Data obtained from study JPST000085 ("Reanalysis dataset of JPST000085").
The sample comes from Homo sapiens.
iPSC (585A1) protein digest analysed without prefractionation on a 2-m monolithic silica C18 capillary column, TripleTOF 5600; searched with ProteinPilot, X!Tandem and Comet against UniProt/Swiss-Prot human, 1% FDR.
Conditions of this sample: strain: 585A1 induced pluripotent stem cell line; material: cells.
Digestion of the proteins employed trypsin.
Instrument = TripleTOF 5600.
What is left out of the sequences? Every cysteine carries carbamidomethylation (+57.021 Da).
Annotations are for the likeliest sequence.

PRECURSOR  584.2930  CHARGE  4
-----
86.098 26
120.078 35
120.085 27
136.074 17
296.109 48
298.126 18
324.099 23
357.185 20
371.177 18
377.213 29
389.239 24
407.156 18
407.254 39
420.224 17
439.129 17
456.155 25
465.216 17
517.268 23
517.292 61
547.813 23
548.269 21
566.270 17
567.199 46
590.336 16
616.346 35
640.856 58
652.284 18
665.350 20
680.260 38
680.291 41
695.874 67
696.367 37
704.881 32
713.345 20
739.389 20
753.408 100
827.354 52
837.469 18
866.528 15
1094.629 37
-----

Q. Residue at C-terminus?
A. Lysine [K].

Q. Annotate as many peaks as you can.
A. y3 +CLK at 420.224; y5 +VP at 616.346; y6 +H at 753.408; y6++ at 377.213; y9++ +DLL at 547.813; y10++ +W at 640.856; y11++ +Q at 704.881; b2 +CY at 324.099; b3 +D at 439.129; b5 +QL at 680.260; b6 +F at 827.354; y11-H2O++ at 695.874; y11-NH3++ at 696.367; a2 at 296.109; PCL internal at 371.177; YDQ internal at 407.156; imm(L/I) at 86.098; imm(F) at 120.078; imm(Y) at 136.074

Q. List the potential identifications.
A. CYDQLFVQWDLLHVPCLK
Estimated confidence: almost certain, 99%
Not ruled out: none close